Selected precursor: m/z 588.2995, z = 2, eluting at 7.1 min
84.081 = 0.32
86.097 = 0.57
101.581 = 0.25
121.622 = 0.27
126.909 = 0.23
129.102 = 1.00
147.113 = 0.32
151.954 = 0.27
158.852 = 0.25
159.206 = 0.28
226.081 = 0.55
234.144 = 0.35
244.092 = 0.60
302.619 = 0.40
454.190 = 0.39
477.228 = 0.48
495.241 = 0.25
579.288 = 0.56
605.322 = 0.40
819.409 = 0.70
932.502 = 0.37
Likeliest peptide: ENLDVKDQSK, 0.99
Modified residues: none
Chemical formula: C48H82N14O20
Theoretical neutral mass: 1174.5830 Da
Error: +1.2 ppm
Intensity explained: 67%
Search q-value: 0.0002
Source protein: Enolase (ASPBRDRAFT_129036, A0A1L9UGE4)
Protein positions: 80-89
Neutral mass: 1174.584 Da
Order not fixed by the main ion series: E1-N2, L3-V5, D7-Q8
Interpreted peaks:
129.102	y_1-H2O
244.092	b_2
86.097	imm(L/I)
579.288	parent-H2O(2+)
226.081	b_2-H2O
477.228	y_4
605.322	y_5
454.190	b_4-H2O
932.502	y_8
234.144	y_2
147.113	y_1
84.081	imm(K-NH3)

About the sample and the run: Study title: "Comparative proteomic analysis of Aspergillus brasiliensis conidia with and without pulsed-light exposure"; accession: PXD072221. Organism of origin: Aspergillus brasiliensis CBS 101740. Recorded for this sample: strain: CBS 101740; material: conidia; treatment: pulsed light; dose: 1.24 J/cm2. Digestion was done with trypsin. Instrument of acquisition: Q Exactive HF.